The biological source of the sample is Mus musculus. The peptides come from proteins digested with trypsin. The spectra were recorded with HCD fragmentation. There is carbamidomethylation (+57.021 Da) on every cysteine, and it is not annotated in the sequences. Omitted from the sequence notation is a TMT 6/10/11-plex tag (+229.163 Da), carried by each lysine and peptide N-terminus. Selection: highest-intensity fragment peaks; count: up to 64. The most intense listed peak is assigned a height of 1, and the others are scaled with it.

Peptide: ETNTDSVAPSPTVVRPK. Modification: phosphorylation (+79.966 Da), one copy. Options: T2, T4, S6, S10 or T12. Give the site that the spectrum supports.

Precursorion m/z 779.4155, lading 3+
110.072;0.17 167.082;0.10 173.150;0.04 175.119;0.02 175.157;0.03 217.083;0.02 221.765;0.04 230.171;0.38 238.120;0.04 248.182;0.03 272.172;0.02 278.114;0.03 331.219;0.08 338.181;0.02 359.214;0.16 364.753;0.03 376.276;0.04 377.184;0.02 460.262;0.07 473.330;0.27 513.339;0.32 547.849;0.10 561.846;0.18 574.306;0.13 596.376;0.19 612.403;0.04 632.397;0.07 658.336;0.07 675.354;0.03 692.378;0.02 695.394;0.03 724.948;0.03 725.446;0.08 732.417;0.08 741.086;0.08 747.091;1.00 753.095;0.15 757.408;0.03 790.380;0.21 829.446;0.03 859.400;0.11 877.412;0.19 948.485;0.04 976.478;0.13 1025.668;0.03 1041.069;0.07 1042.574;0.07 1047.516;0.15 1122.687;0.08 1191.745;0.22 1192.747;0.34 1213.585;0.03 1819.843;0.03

Take y7++ at 513.339 and y7 at 1025.668: this evidence fits S10 and not T12. S10, not S6, is consistent with b6 at 877.412, b7 at 976.478 and b8 at 1047.516. Modification at S10 explains b5 at 790.380, b6 at 877.412 and b8 at 1047.516; modification at T4 does not. The modified site is S10, giving ETNTDSVAPS[Phospho]PTVVRPK.

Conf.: 0.99
Fragment matches: 217.083 (TD internal), 230.171 (intact tag), 331.219 (a1), 359.214 (b1), 364.753 (y4++), 376.276 (y1), 460.262 (b2), 473.330 (y2), 513.339 (y7++), 547.849 (y8-H3PO4++), 574.306 (b3), 596.376 (y9-H3PO4++), 612.403 (y3-NH3), 675.354 (b4), 724.948 (y12-H3PO4++), 790.380 (b5), 859.400 (b6-H2O), 877.412 (b6), 948.485 (a7), 976.478 (b7), 1025.668 (y7), 1047.516 (b8), 1191.745 (y9-H3PO4), 1213.585 (b10-H3PO4)